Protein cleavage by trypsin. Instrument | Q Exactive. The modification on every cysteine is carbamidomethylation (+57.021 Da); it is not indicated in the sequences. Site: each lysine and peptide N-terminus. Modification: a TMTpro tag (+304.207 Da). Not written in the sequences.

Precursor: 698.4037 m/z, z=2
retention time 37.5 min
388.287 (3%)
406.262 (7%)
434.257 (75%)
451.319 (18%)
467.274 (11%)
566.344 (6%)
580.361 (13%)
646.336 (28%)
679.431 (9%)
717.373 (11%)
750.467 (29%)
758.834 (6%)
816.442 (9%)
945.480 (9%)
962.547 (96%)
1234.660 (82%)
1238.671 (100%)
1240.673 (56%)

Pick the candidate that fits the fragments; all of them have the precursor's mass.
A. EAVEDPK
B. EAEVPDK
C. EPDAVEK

Answer: C
b and y ions matched: 4 for A, 5 for B and 10 for C.

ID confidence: secure, 99%
Peak identities: 406.262 is a1; 434.257 is b1; 451.319 is y1; 580.361 is y2; 646.336 is b3; 679.431 is y3; 717.373 is b4; 750.467 is y4; 816.442 is b5; 945.480 is b6; 962.547 is y6